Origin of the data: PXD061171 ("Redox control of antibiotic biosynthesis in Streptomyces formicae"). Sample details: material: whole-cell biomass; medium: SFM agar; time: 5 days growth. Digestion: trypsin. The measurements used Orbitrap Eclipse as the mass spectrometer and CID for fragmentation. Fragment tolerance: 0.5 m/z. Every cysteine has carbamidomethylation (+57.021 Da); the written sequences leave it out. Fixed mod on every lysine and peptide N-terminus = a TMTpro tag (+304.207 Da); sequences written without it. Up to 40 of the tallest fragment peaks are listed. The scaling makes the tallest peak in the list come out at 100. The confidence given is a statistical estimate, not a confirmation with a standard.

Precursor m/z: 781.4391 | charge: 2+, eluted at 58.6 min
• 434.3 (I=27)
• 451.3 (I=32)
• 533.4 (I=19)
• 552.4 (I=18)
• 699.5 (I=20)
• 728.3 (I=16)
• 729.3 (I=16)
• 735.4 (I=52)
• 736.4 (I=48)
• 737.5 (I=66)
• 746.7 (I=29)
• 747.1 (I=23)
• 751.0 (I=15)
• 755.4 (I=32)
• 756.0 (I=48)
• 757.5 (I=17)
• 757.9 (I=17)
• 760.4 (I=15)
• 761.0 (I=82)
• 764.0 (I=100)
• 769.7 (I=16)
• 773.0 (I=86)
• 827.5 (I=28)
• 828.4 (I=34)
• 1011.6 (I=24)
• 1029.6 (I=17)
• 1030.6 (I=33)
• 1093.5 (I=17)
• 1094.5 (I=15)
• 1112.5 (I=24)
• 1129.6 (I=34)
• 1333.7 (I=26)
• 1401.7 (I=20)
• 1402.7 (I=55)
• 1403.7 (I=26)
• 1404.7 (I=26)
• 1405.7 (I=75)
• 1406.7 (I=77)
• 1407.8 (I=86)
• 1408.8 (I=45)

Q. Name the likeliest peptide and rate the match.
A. EVSDQFTK
Confidence: secure

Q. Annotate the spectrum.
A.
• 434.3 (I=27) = b1
• 451.3 (I=32) = y1
• 533.4 (I=19) = b2
• 552.4 (I=18) = y2
• 699.5 (I=20) = y3
• 728.3 (I=16) = unassigned
• 729.3 (I=16) = unassigned
• 735.4 (I=52) = b4
• 736.4 (I=48) = unassigned
• 737.5 (I=66) = unassigned
• 746.7 (I=29) = unassigned
• 747.1 (I=23) = unassigned
• 751.0 (I=15) = unassigned
• 755.4 (I=32) = unassigned
• 756.0 (I=48) = unassigned
• 757.5 (I=17) = unassigned
• 757.9 (I=17) = unassigned
• 760.4 (I=15) = unassigned
• 761.0 (I=82) = unassigned
• 764.0 (I=100) = unassigned
• 769.7 (I=16) = unassigned
• 773.0 (I=86) = unassigned
• 827.5 (I=28) = y4
• 828.4 (I=34) = unassigned
• 1011.6 (I=24) = y6-H2O
• 1029.6 (I=17) = y6
• 1030.6 (I=33) = unassigned
• 1093.5 (I=17) = b7-H2O
• 1094.5 (I=15) = unassigned
• 1112.5 (I=24) = unassigned
• 1129.6 (I=34) = unassigned
• 1333.7 (I=26) = unassigned
• 1401.7 (I=20) = unassigned
• 1402.7 (I=55) = unassigned
• 1403.7 (I=26) = unassigned
• 1404.7 (I=26) = unassigned
• 1405.7 (I=75) = unassigned
• 1406.7 (I=77) = unassigned
• 1407.8 (I=86) = unassigned
• 1408.8 (I=45) = unassigned